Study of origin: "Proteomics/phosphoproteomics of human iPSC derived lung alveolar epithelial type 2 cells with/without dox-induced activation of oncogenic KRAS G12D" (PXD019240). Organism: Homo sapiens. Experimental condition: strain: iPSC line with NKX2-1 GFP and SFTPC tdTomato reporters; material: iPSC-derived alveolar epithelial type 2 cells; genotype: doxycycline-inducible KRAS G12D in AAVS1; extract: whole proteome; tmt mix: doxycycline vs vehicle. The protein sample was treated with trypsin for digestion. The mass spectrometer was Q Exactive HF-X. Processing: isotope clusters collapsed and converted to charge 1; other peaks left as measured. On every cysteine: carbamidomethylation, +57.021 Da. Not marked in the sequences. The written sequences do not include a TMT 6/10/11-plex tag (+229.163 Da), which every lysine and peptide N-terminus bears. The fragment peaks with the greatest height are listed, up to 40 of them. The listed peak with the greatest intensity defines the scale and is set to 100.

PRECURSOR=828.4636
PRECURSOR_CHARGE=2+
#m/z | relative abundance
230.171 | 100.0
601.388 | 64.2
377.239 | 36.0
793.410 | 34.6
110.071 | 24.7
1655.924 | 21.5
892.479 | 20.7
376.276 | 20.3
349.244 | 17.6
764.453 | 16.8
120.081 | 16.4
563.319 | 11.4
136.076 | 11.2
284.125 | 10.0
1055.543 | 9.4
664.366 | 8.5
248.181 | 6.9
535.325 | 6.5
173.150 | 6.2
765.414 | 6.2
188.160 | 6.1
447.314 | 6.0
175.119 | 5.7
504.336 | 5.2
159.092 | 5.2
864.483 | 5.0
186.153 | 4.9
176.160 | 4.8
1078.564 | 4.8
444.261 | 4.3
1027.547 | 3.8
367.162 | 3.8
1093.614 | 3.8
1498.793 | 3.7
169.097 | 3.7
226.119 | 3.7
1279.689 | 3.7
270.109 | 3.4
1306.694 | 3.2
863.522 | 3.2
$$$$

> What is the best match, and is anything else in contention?
- FWTEVYPGAK (confidence 0.99)

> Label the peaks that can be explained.
120.081 immonium F; 136.076 immonium Y; 159.092 immonium W; 226.119 int(PGA); 230.171 whole tag; 349.244 a1; 376.276 y1; 377.239 b1; 447.314 y2; 504.336 y3; 535.325 a2; 563.319 b2; 601.388 y4; 664.366 b3; 764.453 y5; 765.414 a4; 793.410 b4; 863.522 y6; 864.483 a5; 892.479 b5; 1027.547 a6; 1055.543 b6; 1093.614 y8; 1279.689 y9; 1655.924 prec

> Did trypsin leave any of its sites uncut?
Count: 0.

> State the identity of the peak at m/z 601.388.
m/z 601.388, ion y4, the last 4 residues (PGAK), charge 1+.

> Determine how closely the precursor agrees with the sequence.
Taking 828.4635 as the calculated m/z, the error equals +0.1 ppm.